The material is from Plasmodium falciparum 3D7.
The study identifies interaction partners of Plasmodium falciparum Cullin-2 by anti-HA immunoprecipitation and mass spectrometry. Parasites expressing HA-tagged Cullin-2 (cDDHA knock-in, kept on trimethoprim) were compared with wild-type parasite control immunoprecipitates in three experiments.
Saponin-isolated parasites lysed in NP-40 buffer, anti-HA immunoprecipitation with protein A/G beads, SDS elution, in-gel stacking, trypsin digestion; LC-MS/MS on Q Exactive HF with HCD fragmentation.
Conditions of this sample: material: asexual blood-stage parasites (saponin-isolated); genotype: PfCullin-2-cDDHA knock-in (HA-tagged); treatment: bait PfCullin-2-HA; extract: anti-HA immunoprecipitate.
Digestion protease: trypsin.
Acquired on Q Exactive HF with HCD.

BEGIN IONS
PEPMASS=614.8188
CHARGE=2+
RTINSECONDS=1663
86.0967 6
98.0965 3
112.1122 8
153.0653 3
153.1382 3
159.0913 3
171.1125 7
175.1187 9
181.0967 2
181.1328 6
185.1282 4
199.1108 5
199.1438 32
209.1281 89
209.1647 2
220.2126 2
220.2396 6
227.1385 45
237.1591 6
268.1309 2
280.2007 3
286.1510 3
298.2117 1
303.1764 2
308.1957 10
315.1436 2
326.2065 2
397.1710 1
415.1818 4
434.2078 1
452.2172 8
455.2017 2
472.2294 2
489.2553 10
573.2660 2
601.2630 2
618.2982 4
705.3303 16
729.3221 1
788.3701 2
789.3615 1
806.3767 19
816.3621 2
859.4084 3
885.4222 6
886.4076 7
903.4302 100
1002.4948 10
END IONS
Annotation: y7 at 903.4302; b2-H2O at 209.1281; b2 at 227.1385; a2 at 199.1438; y6 at 806.3767; y5 at 705.3303; y8 at 1002.4948; b3-H2O at 308.1957; y3 at 489.2553; y1 at 175.1187; y7^2+ at 452.2172; a1 at 112.1122; y7-NH3 at 886.4076; L/I immonium at 86.0967; y7-H2O at 885.4222; int. PTSE at 415.1818; y4 at 618.2982; y2-NH3 at 286.1510; W immonium at 159.0913; y3-NH3 at 472.2294; int. PTSEW at 601.2630; int. WQ at 315.1436; y2 at 303.1764; y6-H2O at 788.3701; b3 at 326.2065; a3 at 298.2117; int. PTSEWQ at 729.3221
Suggested sequence: [+26.0157]-LSVPTSEWQR
Reliability: high, 85%
Next best: something unlisted [very low, 15%]
Modifications: an acetaldehyde adduct on the N-terminus | Monoisotopic mass: 1227.6248 Da | Mass error: -1.4 ppm | Matched intensity: 86% | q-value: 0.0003 | Precursor neutral mass: 1227.623 Da | Residues whose order the peaks leave open: L1-S2